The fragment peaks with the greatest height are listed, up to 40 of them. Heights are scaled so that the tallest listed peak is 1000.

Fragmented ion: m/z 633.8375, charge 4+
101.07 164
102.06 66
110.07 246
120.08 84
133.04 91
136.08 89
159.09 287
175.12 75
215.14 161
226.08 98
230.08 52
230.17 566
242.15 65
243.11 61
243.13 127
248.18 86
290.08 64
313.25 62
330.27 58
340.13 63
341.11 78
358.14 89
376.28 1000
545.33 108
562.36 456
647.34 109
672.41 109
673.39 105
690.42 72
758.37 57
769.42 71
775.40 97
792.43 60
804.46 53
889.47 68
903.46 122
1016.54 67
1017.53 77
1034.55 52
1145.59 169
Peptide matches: {"LEC[Carbamidomethyl]EK[TMT6plex]QQIQNDLNQWK[TMT6plex]": "99%"}
Error: +0.0 ppm | Cleavages seen: 8 of 15 | Protein match: Desmoplakin (DSP, P15924) | Protein positions: 1853-1868 | Stretches of unproven order: L1-E2, C3-K5, I8-L12
Interpreted peaks: 101.07 is Q immonium | 102.06 is E immonium | 133.04 is C(cam) immonium | 159.09 is W immonium | 215.14 is a2 | 230.08 is internal-ND | 230.17 is intact tag | 242.15 is internal-QI | 243.11 is internal-QN | 243.13 is b2 | 290.08 is internal-EC[Carbamidomethyl] | 358.14 is internal-QND | 376.28 is y1 | 545.33 is y2-NH3 | 562.36 is y2 | 647.34 is internal-C[Carbamidomethyl]EK[TMT6plex] | 672.41 is y3-H2O | 673.39 is y3-NH3 | 690.42 is y3 | 775.40 is internal-C[Carbamidomethyl]EK[TMT6plex]Q | 804.46 is y4 | 889.47 is b5 | 1017.53 is b6 | 1145.59 is b7

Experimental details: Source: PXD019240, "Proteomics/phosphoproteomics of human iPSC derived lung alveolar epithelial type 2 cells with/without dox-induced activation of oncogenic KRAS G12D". The analysed material came from Homo sapiens. Sample conditions: strain: iPSC line with NKX2-1 GFP and SFTPC tdTomato reporters; material: iPSC-derived alveolar epithelial type 2 cells; genotype: doxycycline-inducible KRAS G12D in AAVS1; extract: whole proteome; tmt mix: doxycycline vs vehicle. Peptides were generated by digestion with trypsin. Analysis was carried out on Q Exactive HF-X. Fragment m/z values are singly charged equivalents where a charge could be assigned, and as recorded otherwise.